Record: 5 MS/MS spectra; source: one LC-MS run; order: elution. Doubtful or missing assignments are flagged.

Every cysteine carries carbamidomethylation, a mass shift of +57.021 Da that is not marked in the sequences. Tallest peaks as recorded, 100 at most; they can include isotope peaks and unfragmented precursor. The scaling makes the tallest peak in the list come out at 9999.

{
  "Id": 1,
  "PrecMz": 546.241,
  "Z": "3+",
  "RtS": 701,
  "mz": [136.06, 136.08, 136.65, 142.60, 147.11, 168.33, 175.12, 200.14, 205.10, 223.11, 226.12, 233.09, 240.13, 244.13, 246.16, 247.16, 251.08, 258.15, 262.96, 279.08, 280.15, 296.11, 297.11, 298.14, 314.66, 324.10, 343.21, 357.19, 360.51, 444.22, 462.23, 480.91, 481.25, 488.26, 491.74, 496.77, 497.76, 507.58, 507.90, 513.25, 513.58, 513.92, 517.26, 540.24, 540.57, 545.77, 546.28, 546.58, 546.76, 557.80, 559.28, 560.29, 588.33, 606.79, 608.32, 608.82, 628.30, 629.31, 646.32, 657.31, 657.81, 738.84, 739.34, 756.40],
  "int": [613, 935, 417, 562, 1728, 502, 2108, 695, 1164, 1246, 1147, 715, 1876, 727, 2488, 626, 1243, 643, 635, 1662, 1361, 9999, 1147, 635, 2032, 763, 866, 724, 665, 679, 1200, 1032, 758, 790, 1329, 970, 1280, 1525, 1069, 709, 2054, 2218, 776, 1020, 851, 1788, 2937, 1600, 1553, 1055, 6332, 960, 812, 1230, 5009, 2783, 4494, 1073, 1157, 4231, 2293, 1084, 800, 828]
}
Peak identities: y1 +R at 175.12, y2 +A at 246.16, y4 +SE at 462.23, y5 +P at 559.28, y5++ at 280.15, y8++ +KKS(ph) at 491.74, y10++ +TE at 606.79, y11++ +T at 657.31, y12++ +Y at 738.84, b2 +CY at 324.10, y3-H2O at 357.19, y4-H2O at 444.22, y4-NH3++ at 223.11, y6-H3PO4 at 628.30, y6-H3PO4++ at 314.66, y7-H3PO4 at 756.40, y10-H3PO4++ at 557.80, y11-H3PO4++ at 608.32, a2 at 296.11, prec-H3PO4+++ at 513.58, prec-H2O+++ at 540.24, prec-NH3+++ at 540.57, int EK-H2O at 240.13, int EK at 258.15, imm Y at 136.08, a2 isotope at 297.11, prec-H3PO4+++ isotope at 513.92, y5 isotope at 560.29, y11-H3PO4++ isotope at 608.82, y6-H3PO4 isotope at 629.31, y11++ isotope at 657.81, y12++ isotope at 739.34
Best hit: CYTTEKKS(ph)PSEAR
Certainty: very strong
PTMs: phosphorylation on S8
Bonds covered: 8 of 12
Observed mass: 1635.701 Da
Order not shown by the fragments: T4-E5, K6-S8, S10-E11

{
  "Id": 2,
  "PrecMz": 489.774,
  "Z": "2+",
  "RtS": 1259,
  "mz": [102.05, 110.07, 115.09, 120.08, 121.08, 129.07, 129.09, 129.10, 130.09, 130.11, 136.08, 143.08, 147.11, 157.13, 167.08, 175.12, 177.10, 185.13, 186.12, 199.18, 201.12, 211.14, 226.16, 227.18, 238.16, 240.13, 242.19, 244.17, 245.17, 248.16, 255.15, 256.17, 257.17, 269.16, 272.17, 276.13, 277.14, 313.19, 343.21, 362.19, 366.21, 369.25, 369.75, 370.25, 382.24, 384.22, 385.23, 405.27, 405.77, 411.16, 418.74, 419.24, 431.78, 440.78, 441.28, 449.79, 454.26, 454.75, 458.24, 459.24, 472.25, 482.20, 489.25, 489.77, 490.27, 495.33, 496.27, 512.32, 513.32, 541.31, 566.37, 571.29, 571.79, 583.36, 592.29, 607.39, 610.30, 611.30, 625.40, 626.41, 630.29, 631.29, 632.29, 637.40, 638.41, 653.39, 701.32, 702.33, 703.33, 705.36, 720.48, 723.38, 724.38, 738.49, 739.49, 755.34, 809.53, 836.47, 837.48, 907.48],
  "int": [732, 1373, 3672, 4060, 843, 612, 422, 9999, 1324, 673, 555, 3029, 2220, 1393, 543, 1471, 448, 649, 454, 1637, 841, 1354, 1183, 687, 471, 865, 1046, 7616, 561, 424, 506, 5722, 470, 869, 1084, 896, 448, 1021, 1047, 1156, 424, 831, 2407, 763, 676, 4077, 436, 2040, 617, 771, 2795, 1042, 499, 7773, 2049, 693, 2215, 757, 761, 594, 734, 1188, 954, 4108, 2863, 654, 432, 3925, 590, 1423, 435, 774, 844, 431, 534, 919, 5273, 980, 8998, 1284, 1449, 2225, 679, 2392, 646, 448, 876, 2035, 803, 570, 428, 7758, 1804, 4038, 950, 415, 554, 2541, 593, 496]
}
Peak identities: y1 +K at 147.11, y2 +P at 244.17, y3 +S(ph) at 411.16, y4 +A at 482.20, y5 +K at 610.30, y6 +L at 723.38, y6++ at 362.19, y7 +I at 836.47, y7++ at 418.74, y8++ +A at 454.26, b2 +AA at 143.08, b3 +I at 256.17, b4 +L at 369.25, y1-H2O at 129.10, y1-NH3 at 130.09, y2-H2O at 226.16, y3-H3PO4 at 313.19, y4-H3PO4 at 384.22, y5-H3PO4 at 512.32, y5-H2O at 592.29, y6-H3PO4 at 625.40, y7-H3PO4 at 738.49, y7-H3PO4++ at 369.75, y8-H3PO4 at 809.53, y8-H3PO4++ at 405.27, b3-H2O at 238.16, b7-H3PO4 at 637.40, a2 at 115.09, prec-H3PO4++ at 440.78, prec++ at 489.77, int AI-CO at 157.13, int AI at 185.13, int IL-CO at 199.18, int IL at 227.18, int LK at 242.19, y1-H2O isotope at 130.11, y2 isotope at 245.17, b3 isotope at 257.17, y7-H3PO4++ isotope at 370.25, y4-H3PO4 isotope at 385.23, y8-H3PO4++ isotope at 405.77, y7++ isotope at 419.24, prec-H3PO4++ isotope at 441.28, y5-H3PO4 isotope at 513.32, y5 isotope at 611.30, y6-H3PO4 isotope at 626.41, b7-H3PO4 isotope at 638.41, y6 isotope at 724.38, y7-H3PO4 isotope at 739.49, y7 isotope at 837.48
Best hit: AAILKAS(ph)PK
Certainty: very strong
PTMs: phosphorylation on S7
Bonds covered: 8 of 8
Observed mass: 977.533 Da
Order not shown by the fragments: none

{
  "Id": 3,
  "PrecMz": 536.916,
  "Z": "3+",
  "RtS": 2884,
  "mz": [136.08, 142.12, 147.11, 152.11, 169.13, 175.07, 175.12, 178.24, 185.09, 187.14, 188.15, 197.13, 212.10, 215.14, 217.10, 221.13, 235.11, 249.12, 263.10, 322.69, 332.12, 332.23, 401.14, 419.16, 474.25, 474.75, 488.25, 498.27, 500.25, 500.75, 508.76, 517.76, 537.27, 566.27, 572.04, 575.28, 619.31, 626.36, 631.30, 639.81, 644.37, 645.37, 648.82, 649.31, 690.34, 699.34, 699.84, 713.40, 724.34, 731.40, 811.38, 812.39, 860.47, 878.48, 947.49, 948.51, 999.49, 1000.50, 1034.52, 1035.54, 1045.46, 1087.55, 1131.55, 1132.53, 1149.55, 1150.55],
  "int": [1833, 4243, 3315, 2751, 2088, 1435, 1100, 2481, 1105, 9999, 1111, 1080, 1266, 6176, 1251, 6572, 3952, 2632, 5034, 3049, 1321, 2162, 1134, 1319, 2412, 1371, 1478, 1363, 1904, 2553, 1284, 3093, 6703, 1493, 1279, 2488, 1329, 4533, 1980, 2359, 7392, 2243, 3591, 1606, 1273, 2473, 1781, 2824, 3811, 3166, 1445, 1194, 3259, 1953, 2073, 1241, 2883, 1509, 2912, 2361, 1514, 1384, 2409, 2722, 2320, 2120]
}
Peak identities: y1 +K at 147.11, y3 +GK at 332.23, y6 +PNT at 644.37, y6++ at 322.69, y7 +S(ph) at 811.38, y9 +SF at 1045.46, b2 +LT at 215.14, y6-H2O at 626.36, y7-H3PO4 at 713.40, y8-H3PO4 at 860.47, y9-H3PO4 at 947.49, y9-H3PO4++ at 474.25, y10-H3PO4 at 1034.52, y10-H3PO4++ at 517.76, y11-H3PO4 at 1149.55, y11-H3PO4++ at 575.28, y12-H3PO4++ at 648.82, y13-H3PO4++ at 699.34, b2-H2O at 197.13, a2 at 187.14, int SS at 175.07, int PN at 212.10, int SF-H2O at 217.10, int TF-CO at 221.13, int SF at 235.11, int TF at 249.12, int FD at 263.10, int PNTGK at 498.27, a2 isotope at 188.15, y9-H3PO4++ isotope at 474.75, y13-H3PO4++ isotope at 699.84, y7 isotope at 812.39, y11-H3PO4 isotope at 1150.55
Best hit: LTFDSSFS(ph)PNTGKK
Certainty: weak
Other possibilities: LTFDSSFSPNT(ph)GKK - very weak; LTFDSS(ph)FSPNTGKK - very weak
Observed mass: 1607.726 Da

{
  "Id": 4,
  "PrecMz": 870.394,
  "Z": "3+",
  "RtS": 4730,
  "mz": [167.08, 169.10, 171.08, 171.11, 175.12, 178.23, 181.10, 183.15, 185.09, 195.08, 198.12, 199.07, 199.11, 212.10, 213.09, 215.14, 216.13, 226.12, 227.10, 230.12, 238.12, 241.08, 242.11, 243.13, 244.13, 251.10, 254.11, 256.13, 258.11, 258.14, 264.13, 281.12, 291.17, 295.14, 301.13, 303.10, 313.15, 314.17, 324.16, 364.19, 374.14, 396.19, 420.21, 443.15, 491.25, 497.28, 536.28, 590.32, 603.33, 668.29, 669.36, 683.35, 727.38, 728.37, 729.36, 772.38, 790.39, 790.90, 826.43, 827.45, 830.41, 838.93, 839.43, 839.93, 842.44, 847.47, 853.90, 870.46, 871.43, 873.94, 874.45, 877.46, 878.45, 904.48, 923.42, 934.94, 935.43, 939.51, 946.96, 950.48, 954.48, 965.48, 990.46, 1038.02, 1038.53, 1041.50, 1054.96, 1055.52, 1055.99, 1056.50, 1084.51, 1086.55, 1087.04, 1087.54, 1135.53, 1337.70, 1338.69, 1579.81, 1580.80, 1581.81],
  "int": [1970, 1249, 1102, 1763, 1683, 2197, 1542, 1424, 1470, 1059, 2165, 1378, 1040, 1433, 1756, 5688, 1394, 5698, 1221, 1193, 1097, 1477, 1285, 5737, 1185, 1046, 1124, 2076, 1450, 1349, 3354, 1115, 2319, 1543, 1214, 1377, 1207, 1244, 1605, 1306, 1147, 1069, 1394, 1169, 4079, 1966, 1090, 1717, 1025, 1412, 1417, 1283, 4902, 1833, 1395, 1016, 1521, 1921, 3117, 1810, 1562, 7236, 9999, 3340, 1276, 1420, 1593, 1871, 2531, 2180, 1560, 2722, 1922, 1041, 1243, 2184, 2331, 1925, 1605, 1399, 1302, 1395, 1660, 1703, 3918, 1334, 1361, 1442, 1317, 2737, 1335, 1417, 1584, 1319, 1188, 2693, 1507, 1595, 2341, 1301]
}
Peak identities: y3 +GSK at 291.17, y4 +E at 420.21, y5 +A at 491.25, y6 +V at 590.32, y7 +H at 727.38, y7++ at 364.19, y8 +V at 826.43, y15 at 1579.81, y15++ at 790.39, y16++ +P at 838.93, b2 +LE at 243.13, b3 +A at 314.17, y2-H2O at 216.13, y16-NH3++ at 830.41, y20-H3PO4++ at 1055.99, a2 at 215.14, int AEG at 258.11, y15++ isotope at 790.90, y16++ isotope at 839.43, y16++ 2nd isotope at 839.93, y15 isotope at 1580.80, y15 2nd isotope at 1581.81
Best hit: LEASYSDS(ph)PPGEEDLLVHVAEGSK
Certainty: weak
Other possibilities: LEASYS(ph)DSPPGEEDLLVHVAEGSK - very weak; LEASY(ph)SDSPPGEEDLLVHVAEGSK - very weak; LEAS(ph)YSDSPPGEEDLLVHVAEGSK - very weak
Observed mass: 2608.160 Da

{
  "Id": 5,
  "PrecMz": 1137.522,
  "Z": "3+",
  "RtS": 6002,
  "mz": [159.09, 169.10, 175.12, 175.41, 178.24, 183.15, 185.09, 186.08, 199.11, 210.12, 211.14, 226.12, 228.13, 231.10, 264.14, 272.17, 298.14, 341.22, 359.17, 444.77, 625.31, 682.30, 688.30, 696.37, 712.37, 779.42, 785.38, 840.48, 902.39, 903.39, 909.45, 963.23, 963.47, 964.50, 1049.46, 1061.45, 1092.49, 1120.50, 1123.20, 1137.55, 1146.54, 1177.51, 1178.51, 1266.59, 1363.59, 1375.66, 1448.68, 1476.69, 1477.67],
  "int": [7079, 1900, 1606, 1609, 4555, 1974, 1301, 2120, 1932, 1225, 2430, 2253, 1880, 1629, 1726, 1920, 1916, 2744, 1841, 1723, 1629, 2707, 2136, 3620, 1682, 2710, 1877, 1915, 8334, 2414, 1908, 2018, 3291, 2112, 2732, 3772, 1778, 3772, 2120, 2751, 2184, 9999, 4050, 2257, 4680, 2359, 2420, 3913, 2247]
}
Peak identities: y7 at 696.37, y10 +PST(ph) at 1061.45, b3 +RSD at 359.17, b6 +AEE at 688.30, b8 +VD at 902.39, b9 +F at 1049.46, b10 +A at 1120.50, b11 +G at 1177.51, b12 +W at 1363.59, b12++ at 682.30, b13 +L at 1476.69, y8-H3PO4 at 779.42, y10-H3PO4 at 963.47, y15-NH3++ at 785.38, int PS at 185.09, int PT at 199.11, int QP at 226.12, int LN at 228.13, imm W at 159.09, b8 isotope at 903.39, b11 isotope at 1178.51
Best hit: RSDAEEVDFAGWLCSTIGLNQPST(ph)PTHAASI
Certainty: weak
Other possibilities: RSDAEEVDFAGWLCSTIGLNQPS(ph)TPTHAASI - very weak; RSDAEEVDFAGWLCS(ph)TIGLNQPSTPTHAASI - very weak
Observed mass: 3409.544 Da

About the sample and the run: The sample material stems from Mus musculus. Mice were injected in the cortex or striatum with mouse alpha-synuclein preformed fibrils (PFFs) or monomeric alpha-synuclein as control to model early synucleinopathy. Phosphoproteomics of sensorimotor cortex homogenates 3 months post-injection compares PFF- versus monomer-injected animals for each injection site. Cortex homogenized in ammonium bicarbonate with inhibitors, acetone precipitated, reduced/alkylated (iodoethanol), barocycler trypsin digestion, C18 desalting, PolyMAC phosphopeptide enrichment; nanoLC C18 160-min gradient, Orbitrap Fusion Lumos DDA HCD. Conditions of this sample: strain: C57; material: sensorimotor cortex homogenate; treatment: monomeric alpha-synuclein (control); time: 3 months post-injection; extract: phosphopeptide enrichment (PolyMAC). Protein digestion was performed with trypsin. Recorded with HCD fragmentation (instrument: Orbitrap Fusion Lumos).